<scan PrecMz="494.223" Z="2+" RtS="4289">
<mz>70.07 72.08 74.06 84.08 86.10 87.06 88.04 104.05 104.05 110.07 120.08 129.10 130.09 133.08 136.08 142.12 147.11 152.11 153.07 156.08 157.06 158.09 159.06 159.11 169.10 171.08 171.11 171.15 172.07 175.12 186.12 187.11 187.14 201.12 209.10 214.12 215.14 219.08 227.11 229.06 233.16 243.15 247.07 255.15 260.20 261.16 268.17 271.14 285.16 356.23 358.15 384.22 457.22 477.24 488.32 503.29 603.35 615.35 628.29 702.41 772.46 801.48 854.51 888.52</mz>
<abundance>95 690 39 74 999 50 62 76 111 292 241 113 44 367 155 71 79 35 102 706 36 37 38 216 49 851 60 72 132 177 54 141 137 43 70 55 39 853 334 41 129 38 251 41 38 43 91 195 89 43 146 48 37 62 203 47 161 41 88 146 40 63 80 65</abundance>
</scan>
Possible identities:
1. DMLGNVMAH 99%
Mods: none
Theoretical neutral mass: 986.4314 Da
Share of listed intensity explained: 53%
Backbone bonds with an ion: 6 of 8
Organism: Staphylococcus aureus
Neutral mass: 986.431 Da
Termini: one end was not made by the enzyme
Order not shown by the fragments: D1-M2, G4-N5
Assignments: 86.10 imm(L/I), 219.08 a2, 156.08 y1, 72.08 imm(V), 227.11 y2, 110.07 imm(H), 247.07 b2, 271.14 GNV internal, 358.15 y3, 172.07 GN internal, 104.05 imm(M), 285.16 LGN internal, 628.29 y6, 209.10 y2-H2O, 88.04 a1, 171.11 LG internal, 214.12 NV internal, 186.12 NV-CO internal, 87.06 imm(N), 384.22 LGNV internal, 229.06 b2-H2O, 457.22 y4

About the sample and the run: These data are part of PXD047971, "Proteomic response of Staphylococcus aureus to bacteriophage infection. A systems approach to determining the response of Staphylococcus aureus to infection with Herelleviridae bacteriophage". The sample analysed here came from Staphylococcus aureus. Sample details: strain: SA191REV (sequence type 239); material: cells; medium: LB. Digestion was done with trypsin. The instrument used was Q Exactive HF.